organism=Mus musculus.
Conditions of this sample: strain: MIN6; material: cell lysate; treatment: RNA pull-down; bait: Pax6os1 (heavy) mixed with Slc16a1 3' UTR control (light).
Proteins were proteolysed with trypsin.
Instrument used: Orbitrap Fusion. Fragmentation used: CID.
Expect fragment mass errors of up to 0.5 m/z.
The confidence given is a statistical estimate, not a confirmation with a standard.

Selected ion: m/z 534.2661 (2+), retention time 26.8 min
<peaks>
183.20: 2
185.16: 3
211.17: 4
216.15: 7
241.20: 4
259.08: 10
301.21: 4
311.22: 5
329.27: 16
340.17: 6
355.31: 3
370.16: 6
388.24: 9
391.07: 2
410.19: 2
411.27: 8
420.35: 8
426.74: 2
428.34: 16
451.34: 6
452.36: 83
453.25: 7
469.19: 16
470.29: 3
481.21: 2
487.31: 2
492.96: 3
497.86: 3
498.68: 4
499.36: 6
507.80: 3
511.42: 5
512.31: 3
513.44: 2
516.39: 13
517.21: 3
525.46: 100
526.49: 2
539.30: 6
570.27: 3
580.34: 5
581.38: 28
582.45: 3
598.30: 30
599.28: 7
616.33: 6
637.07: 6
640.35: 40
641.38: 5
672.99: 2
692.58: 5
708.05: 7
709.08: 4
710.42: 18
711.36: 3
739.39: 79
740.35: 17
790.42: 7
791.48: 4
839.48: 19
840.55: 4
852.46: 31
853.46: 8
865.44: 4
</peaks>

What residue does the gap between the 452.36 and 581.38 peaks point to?
The separation is 129.02, consistent with glutamate (E) at residue mass 129.04.

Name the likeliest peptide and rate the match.
EVEEEPGLR[+10.0083], 0.99

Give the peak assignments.
- precursor-H2O^2, 525.46
- y4, 452.36
- b5-H2O, 598.30
- y5, 581.38
- y7, 839.48
- y6, 710.42
- b4-H2O, 469.19
- y7-H2O^2, 411.27
- y7^2, 420.35
- b5-H2O+i, 599.28
- y4+i, 453.25
- b5, 616.33
- b3-H2O, 340.17
- b8-H2O, 865.44
- b2-H2O, 211.17
- y7+i, 840.55
- y6+i, 711.36
- b4-H2O+i, 470.29
- y5+i, 582.45
- y3, 355.31
- y1, 185.16
- b4, 487.31

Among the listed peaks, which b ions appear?
b4 and b5.